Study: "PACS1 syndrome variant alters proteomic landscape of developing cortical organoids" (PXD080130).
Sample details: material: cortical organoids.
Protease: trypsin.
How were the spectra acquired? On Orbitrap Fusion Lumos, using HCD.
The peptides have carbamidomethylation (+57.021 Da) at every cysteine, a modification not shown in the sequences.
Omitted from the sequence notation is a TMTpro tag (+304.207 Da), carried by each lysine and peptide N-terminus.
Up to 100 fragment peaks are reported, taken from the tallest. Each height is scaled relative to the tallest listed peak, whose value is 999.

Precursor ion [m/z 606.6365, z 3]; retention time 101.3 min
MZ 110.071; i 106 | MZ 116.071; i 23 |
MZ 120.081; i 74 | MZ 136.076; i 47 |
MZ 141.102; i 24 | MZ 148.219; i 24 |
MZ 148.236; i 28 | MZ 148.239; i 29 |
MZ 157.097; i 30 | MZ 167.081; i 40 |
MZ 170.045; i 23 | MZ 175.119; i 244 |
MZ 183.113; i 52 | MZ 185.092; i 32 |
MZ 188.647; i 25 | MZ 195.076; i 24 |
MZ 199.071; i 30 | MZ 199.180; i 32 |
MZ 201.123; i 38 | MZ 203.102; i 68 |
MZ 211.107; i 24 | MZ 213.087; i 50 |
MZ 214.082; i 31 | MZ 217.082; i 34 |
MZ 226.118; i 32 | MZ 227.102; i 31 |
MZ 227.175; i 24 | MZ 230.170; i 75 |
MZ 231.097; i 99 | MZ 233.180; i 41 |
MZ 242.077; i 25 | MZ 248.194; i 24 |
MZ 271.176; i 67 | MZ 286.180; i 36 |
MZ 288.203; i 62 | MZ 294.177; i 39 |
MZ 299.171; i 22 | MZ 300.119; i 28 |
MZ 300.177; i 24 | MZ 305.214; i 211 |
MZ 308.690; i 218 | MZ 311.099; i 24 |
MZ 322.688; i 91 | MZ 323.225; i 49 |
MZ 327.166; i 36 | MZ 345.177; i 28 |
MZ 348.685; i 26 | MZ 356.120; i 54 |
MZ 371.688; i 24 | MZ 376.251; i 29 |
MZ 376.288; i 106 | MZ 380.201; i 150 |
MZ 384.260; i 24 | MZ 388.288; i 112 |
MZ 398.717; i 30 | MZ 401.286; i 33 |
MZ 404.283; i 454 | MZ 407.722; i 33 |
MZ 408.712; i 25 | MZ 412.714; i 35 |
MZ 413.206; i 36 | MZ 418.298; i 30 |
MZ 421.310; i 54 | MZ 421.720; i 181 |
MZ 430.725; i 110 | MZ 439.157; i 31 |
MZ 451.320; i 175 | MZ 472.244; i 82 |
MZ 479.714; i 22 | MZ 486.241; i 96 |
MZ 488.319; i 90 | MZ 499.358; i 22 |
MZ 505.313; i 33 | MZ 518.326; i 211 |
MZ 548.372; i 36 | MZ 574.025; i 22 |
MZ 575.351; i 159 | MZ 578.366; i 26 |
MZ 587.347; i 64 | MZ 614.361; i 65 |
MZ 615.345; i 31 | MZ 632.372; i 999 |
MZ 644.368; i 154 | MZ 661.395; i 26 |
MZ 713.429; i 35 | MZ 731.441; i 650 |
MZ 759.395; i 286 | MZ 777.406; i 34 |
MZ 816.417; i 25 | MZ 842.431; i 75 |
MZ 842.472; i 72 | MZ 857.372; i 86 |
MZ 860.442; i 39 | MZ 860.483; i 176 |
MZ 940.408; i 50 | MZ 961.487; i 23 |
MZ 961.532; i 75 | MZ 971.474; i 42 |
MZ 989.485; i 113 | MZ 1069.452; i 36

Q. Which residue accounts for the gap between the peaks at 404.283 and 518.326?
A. Between the peaks lies a gap of 114.043, matching asparagine (N), for which the residue mass is 114.043.

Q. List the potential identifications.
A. VNS(ph)GDTEVGSSLLR [0.99]

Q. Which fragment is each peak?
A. {"175.119": "y1+", "288.203": "y2+", "401.286": "y3+", "488.319": "y4+", "575.351": "y5+", "632.372": "y6+", "731.441": "y7+", "860.483": "y8+", "961.532": "y9+", "404.283": "b1+", "518.326": "b2+", "857.372": "b5+", "271.176": "y2-NH3+", "384.260": "y3-NH3+", "614.361": "y6-H2O+", "615.345": "y6-NH3+", "713.429": "y7-H2O+", "842.472": "y8-H2O+", "587.347": "b3-H3PO4+", "644.368": "b4-H3PO4+", "759.395": "b5-H3PO4+", "860.442": "b6-H3PO4+", "940.408": "b6-H2O+", "989.485": "b7-H3PO4+", "1069.452": "b7-H2O+", "376.288": "a1+", "157.097": "int(VG)", "183.113": "int(SL-H2O)", "199.071": "int(DT-H2O)", "199.180": "int(LL-CO)", "201.123": "int(SL)", "203.102": "int(TE-CO)", "213.087": "int(TE-H2O)", "217.082": "int(DT)", "227.175": "int(LL)", "231.097": "int(TE)", "345.177": "int(GSSL)", "305.214": "cleaved tag"}

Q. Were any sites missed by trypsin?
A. There are none.

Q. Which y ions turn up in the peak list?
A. y1, y2, y3, y4, y5, y6, y7, y8 and y9.

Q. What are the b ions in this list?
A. b1, b2 and b5.

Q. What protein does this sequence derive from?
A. E3 ubiquitin-protein ligase MYCBP2 (MYCBP2, O75592), residues 3503 to 3516.